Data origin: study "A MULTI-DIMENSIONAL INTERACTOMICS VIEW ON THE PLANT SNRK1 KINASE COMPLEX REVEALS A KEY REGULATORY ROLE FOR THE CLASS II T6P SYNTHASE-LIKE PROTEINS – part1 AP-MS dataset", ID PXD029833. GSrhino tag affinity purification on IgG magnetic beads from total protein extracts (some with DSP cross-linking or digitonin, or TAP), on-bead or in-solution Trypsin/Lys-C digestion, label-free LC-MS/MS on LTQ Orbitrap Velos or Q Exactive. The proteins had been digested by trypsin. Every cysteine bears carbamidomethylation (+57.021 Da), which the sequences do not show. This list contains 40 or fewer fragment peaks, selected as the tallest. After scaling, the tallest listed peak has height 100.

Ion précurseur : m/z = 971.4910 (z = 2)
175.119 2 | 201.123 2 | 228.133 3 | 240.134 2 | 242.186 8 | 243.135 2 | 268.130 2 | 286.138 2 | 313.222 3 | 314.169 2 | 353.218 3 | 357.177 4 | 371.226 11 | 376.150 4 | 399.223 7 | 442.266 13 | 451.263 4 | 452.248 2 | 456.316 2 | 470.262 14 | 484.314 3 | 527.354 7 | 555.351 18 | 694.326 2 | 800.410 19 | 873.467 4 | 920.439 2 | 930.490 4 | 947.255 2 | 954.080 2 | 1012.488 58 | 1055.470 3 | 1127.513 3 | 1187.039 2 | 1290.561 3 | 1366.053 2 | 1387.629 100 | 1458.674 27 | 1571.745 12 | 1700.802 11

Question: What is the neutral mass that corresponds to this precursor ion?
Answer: A neutral mass of 1940.967 Da follows from (m/z − 1.00728) × 2.

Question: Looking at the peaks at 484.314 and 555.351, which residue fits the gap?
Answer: The observed gap, 71.037, agrees with the residue mass of alanine (A), 71.037.

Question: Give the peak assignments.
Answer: y1 = 175.12, y3 = 451.26, y5 = 800.41, y7 = 1012.49, y8 = 1127.51, y9 = 1290.56, y10 = 1387.63, y10 2+ = 694.33, y11 = 1458.67, y12 = 1571.75, y13 = 1700.80, b2 = 242.19, b3 = 371.23, b4 = 484.31, b5 = 555.35, b8 = 930.49, b3-H2O = 353.22, a4 = 456.32, a5 = 527.35, internal-EL = 243.14, internal-ELA = 314.17, internal-PYD = 376.15, internal-KELA = 442.27

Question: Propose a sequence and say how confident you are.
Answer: LKELAPYDPDWYYIR, secure, 99%

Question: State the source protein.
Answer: Small ribosomal subunit protein eS19z (RPS19A, Q9SGA6), residues 43 to 57 (other genes whose proteins hold it: 3).

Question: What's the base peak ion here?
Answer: The identity of the m/z 1387.629 peak is y10: the last 10 residues (PYDPDWYYIR), charge 1+.